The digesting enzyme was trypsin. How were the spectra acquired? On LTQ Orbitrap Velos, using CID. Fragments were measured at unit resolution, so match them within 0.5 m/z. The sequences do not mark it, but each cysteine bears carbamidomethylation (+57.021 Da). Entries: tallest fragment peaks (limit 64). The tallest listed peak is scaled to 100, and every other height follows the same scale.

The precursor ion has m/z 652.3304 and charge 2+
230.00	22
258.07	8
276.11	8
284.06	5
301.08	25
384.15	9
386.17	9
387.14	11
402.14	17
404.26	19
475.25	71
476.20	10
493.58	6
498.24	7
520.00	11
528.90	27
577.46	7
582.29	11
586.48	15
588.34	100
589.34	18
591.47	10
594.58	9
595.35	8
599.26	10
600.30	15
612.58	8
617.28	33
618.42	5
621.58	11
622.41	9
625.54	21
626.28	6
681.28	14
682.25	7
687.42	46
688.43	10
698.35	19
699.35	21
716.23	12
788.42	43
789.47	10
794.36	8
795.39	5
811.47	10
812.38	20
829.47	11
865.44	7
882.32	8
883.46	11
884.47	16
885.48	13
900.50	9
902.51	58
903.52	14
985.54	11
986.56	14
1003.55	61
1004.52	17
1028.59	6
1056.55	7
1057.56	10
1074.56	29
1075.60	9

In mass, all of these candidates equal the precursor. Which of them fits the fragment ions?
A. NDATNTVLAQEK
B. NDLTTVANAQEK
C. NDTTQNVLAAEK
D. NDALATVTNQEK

Candidate A: NDATNTVLAQEK. In terms of matched b and y ions, the counts are 18 for A, 10 for B, 5 for C and 10 for D.

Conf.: near certain
What each peak is:
ion	m/z
b2	230.00
y2	276.11
b3-NH3	284.06
b3	301.08
b4-H2O	384.15
y3-H2O	386.17
y3-NH3	387.14
b4	402.14
y3	404.26
y4	475.25
y4 iso1	476.20
b5-H2O	498.24
y5	588.34
y5 iso1	589.34
b6-H2O	599.26
b6-NH3	600.30
b6	617.28
b6 iso1	618.42
y6	687.42
y6 iso1	688.43
b7-H2O	698.35
b7-NH3	699.35
b7	716.23
y7	788.42
y7 iso1	789.47
b8-H2O	811.47
b8-NH3	812.38
b8	829.47
b9-H2O	882.32
b9-NH3	883.46
y8-H2O	884.47
b9	900.50
y8	902.51
y8 iso1	903.52
y9-H2O	985.54
y9-NH3	986.56
y9	1003.55
y9 iso1	1004.52
b10	1028.59
y10-H2O	1056.55
y10-NH3	1057.56
y10	1074.56
y10 iso1	1075.60